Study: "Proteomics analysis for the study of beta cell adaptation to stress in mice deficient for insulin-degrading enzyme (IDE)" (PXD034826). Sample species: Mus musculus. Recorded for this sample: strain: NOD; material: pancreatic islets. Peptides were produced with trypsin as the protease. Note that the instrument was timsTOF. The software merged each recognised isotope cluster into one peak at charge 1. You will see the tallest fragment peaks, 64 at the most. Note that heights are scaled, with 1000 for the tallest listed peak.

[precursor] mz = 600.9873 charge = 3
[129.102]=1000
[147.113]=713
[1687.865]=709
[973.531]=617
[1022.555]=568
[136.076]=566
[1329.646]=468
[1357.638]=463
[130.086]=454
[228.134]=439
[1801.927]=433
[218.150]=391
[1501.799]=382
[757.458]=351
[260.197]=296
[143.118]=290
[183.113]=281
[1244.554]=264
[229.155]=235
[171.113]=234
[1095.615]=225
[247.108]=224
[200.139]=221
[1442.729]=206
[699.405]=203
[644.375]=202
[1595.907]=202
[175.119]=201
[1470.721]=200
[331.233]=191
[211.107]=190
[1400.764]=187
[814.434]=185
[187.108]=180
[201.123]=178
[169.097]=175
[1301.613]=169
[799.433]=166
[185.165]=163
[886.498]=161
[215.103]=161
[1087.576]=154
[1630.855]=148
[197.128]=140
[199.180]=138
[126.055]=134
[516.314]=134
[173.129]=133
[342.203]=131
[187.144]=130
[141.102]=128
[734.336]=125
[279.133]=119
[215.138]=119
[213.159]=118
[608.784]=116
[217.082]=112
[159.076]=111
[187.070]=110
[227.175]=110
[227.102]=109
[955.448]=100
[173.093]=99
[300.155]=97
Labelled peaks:
* 147.113 = y1+
* 218.150 = y2+
* 331.233 = y3+
* 1630.855 = y14+
* 171.113 = b1+
* 228.134 = b2+
* 1244.554 = b10+
* 1357.638 = b11+
* 1470.721 = b12+
* 129.102 = y1-H2O+
* 130.086 = y1-NH3+
* 201.123 = y2-NH3+
* 143.118 = a1+
* 200.139 = a2+
* 1329.646 = a11+
* 1442.729 = a12+
* 136.076 = imm(Y)
Suggested sequence: (cam)-LGETYKDHENIIIAK
P(correct): 45%
Other contenders: LGETYKDH(cam)ENIIIAK (confidence 15%)
Precursor neutral mass: 1799.940 Da